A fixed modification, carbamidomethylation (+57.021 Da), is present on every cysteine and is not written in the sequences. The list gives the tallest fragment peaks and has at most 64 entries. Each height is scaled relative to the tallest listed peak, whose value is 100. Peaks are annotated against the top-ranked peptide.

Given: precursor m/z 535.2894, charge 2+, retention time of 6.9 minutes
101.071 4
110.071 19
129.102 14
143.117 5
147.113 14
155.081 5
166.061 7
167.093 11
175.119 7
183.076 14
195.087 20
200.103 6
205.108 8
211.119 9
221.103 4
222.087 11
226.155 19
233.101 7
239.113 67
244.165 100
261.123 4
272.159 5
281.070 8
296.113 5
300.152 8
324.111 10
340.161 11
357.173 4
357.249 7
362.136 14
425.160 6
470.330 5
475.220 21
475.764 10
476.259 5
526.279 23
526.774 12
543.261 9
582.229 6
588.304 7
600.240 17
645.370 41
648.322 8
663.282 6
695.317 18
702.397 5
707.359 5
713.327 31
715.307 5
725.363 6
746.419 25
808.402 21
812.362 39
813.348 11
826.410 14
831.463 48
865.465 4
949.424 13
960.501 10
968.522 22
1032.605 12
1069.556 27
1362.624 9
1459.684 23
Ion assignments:
110.07  imm(H)
129.10  y1-18
147.11  y1
211.12  a2
221.10  b2-18
226.16  y2-18
239.11  b2
244.17  y2
340.16  b3
357.25  y3
362.14  int. TME
470.33  y4
475.22  int. TMEL
475.76  y8-18^2
526.28  precursor-18^2
526.77  precursor-17^2
582.23  b5-18
600.24  b5
695.32  b6-18
713.33  b6
808.40  b7-18
826.41  b7
831.46  y7
968.52  y8
Call: THTMELLPK
Reliability: confident
Mods: none | Elemental formula: C47H80N12O14S | Calculated monoisotopic mass: 1068.5638 Da | Matched intensity: 55% | Bond coverage: 7 of 8 | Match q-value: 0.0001 | Order not fixed by the main ion series: M4-E5

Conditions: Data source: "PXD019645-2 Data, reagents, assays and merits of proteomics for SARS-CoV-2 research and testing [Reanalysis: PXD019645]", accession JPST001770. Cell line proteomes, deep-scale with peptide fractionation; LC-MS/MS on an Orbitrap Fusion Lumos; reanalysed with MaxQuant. Digest: trypsin. Acquired on Orbitrap Fusion Lumos.